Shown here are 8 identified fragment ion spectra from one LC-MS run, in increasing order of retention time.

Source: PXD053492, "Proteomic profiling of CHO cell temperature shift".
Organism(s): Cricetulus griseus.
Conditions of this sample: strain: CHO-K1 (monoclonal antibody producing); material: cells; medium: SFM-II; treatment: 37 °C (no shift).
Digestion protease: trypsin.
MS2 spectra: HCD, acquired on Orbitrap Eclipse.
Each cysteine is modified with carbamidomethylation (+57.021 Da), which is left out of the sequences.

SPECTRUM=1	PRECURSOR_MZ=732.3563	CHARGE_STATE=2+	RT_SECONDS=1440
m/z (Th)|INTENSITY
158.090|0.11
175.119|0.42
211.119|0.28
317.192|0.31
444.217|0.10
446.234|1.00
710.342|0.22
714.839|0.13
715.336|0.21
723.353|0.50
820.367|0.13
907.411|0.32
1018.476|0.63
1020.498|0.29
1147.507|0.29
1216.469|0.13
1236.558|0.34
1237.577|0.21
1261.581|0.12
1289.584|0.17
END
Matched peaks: 175.119 = y1 +R; 317.192 = y3 +AA; 446.234 = y4 +E; 820.367 = y8; 907.411 = y9 +S; 1020.498 = y10 +L; 1236.558 = y12 +SE; 444.217 = b4; 1018.476 = b10; 1147.507 = b11 +E; 1289.584 = b13 +AA; 158.090 = y1-NH3; 211.119 = b2-NH3; 723.353 = prec-H2O^2+
Assignment: ARSELSGTTDEAAR (very high, 99%)
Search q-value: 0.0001

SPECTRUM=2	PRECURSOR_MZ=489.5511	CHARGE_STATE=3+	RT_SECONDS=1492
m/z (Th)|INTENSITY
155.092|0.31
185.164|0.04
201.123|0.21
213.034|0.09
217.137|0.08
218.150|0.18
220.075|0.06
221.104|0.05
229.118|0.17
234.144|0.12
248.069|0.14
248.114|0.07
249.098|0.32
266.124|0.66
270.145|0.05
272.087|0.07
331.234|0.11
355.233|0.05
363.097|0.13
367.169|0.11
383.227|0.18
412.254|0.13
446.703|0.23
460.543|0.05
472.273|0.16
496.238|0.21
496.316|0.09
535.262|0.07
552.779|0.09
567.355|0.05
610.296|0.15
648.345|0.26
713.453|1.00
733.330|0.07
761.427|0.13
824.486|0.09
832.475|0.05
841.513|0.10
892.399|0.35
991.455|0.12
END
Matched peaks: 234.144 = y2 +SK; 892.399 = y8; 446.703 = y8^2+; 496.238 = y9^2+ +V; 552.779 = y10^2+ +L; 610.296 = y11^2+ +D; 460.543 = y12^3+ +C; 248.069 = b2 +SC; 363.097 = b3 +D; 220.075 = a2
Assignment: SCDLVGDNDKESK (high, 90%)
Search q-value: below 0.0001
Likely co-fragmented peptide: HQPTAIIAK, charge 2, m/z 489.79; its peaks: 218.150 = y2; 266.124 = b2; 331.234 = y3; 535.262 = b5; 648.345 = b6; 713.453 = y7; 761.427 = b7; 841.513 = y8

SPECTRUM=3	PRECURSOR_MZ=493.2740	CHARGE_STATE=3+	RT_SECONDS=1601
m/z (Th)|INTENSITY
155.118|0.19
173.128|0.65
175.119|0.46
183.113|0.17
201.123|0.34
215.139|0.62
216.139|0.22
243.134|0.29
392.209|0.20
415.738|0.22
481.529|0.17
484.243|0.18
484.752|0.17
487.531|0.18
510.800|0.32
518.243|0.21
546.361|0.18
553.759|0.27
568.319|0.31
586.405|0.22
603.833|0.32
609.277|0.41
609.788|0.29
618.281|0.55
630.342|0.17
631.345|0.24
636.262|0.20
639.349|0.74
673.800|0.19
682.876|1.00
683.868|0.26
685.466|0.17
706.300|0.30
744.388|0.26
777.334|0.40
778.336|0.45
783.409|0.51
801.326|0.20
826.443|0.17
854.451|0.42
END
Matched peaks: 546.361 = y5; 510.800 = y9^2+; 568.319 = y10^2+ +D; 603.833 = y11^2+ +A; 639.349 = y12^2+ +A; 682.876 = y13^2+ +S; 201.123 = b2 +LS; 630.342 = y12-H2O^2+; 183.113 = b2-H2O; 173.128 = a2
Assignment: LSAADHSLHLSKAK (high, 90%)
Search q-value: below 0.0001

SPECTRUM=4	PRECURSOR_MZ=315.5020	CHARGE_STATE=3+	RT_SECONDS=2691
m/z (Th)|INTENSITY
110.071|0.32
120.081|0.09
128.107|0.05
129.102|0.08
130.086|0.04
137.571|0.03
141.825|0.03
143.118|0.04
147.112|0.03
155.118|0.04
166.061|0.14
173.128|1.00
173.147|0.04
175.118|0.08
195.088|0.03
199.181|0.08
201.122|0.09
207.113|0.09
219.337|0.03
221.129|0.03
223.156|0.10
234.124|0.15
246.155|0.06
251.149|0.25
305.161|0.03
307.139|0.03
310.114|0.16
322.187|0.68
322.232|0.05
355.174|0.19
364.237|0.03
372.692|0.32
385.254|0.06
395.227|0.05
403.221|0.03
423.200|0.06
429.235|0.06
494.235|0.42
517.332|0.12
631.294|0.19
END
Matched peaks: 175.118 = y1 +R; 322.187 = y2 +F; 494.235 = y4 +GD; 631.294 = y5 +H; 372.692 = y6^2+ +L; 429.235 = y7^2+ +L; 201.122 = b2 +SL; 305.161 = y2-NH3; 173.128 = a2; 195.088 = HG internal; 223.156 = LH-CO internal; 251.149 = LH internal; 310.114 = HGD internal; 423.200 = LHGD internal; 110.071 = Imm-H; 120.081 = Imm-F
Assignment: SLLHGDFR (very high, 99%)
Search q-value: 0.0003

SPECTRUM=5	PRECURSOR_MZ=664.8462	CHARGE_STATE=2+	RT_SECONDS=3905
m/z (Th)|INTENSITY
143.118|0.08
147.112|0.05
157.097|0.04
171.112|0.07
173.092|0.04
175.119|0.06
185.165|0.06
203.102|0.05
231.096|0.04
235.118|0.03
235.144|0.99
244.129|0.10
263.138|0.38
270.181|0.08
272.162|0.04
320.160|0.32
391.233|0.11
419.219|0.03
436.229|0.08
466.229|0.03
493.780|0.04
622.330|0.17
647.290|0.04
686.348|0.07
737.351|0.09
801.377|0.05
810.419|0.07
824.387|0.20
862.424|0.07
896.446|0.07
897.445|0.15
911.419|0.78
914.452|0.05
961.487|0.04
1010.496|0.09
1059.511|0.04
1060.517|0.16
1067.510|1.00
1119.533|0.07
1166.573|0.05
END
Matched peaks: 147.112 = y1 +K; 896.446 = y8; 1059.511 = y9 +Y; 171.112 = b2 +GL; 270.181 = b3 +V; 143.118 = a2
Assignment: GLVYSSSFQNVK (high, 90%)
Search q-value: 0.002

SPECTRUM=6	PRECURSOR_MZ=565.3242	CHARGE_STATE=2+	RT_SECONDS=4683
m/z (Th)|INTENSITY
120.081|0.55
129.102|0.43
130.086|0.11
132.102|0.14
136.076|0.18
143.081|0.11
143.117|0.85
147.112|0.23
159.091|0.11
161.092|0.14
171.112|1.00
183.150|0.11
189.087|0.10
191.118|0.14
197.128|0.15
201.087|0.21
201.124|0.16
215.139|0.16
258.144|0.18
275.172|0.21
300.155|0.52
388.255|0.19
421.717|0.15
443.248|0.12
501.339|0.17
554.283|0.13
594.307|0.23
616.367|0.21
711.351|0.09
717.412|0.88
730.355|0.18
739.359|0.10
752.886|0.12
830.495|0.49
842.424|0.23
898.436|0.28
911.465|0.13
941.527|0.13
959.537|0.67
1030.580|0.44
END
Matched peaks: 147.112 = y1 +K; 275.172 = y2 +Q; 388.255 = y3 +I; 501.339 = y4 +L; 616.367 = y5 +D; 717.412 = y6 +T; 830.495 = y7 +I; 959.537 = y8 +E; 1030.580 = y9 +A; 171.112 = b2 +VA; 300.155 = b3 +E; 129.102 = y1-H2O; 130.086 = y1-NH3; 258.144 = y2-NH3; 941.527 = y8-H2O; 143.117 = a2; 197.128 = IT-H2O internal; 201.087 = AE internal; 215.139 = IT internal; 443.248 = ITDL internal
Assignment: VAEITDLIQK (very high, 99%)
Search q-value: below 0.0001

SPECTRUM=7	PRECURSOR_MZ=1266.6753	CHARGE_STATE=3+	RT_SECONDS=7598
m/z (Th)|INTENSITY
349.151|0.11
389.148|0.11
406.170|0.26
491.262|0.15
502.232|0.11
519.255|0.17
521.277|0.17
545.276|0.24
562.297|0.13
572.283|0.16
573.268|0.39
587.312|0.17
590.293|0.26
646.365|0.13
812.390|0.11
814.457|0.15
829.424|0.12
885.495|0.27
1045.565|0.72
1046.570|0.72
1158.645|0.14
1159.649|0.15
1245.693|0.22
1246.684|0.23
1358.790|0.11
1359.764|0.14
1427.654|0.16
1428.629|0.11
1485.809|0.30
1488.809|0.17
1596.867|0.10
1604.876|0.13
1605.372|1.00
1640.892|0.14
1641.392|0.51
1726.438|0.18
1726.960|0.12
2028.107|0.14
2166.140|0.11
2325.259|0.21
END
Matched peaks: 521.277 = y5; 1045.565 = y10; 1158.645 = y11 +L; 1245.693 = y12 +S; 1358.790 = y13 +L; 1604.876 = y31^2+; 349.151 = b3 +NSF; 406.170 = b4 +G; 519.255 = b5 +L; 590.293 = b6 +A; 829.424 = b9 +PAA; 389.148 = b4-NH3; 502.232 = b5-NH3; 572.283 = b6-H2O; 573.268 = b6-NH3; 812.390 = b9-NH3; 491.262 = a5; 562.297 = a6; 646.365 = PLQVHA internal; 1046.570 = y10 iso1; 1159.649 = y11 iso1
Assignment: NSFGLAPAAPLQVHAPLSPNQTVELSLPLNTVGSVMK (high, 90%)
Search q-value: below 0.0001

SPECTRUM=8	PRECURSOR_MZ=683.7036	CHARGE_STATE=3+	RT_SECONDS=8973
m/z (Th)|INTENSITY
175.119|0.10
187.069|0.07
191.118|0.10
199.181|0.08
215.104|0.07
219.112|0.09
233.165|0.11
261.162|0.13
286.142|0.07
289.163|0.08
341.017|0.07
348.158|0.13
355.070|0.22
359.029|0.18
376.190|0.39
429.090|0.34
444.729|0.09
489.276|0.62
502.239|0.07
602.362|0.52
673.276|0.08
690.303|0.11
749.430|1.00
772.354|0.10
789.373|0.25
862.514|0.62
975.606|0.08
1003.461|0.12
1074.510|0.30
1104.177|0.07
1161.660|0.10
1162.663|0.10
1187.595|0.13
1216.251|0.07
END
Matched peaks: 175.119 = y1 +R; 289.163 = y2 +N; 376.190 = y3 +S; 489.276 = y4 +L; 602.362 = y5 +L; 749.430 = y6 +F; 862.514 = y7 +L; 975.606 = y8 +I; 1161.660 = y10 +DA; 219.112 = b2 +FA; 348.158 = b3 +E; 690.303 = b6 +VEN; 789.373 = b7 +V; 1003.461 = b9 +VD; 1074.510 = b10 +A; 1187.595 = b11 +I; 673.276 = b6-NH3; 772.354 = b7-NH3; 191.118 = a2; 215.104 = VD internal; 233.165 = LF-CO internal; 261.162 = LF internal; 1162.663 = y10 iso1
Assignment: FAEVENVVDAILFLLSNR (very high, 99%)
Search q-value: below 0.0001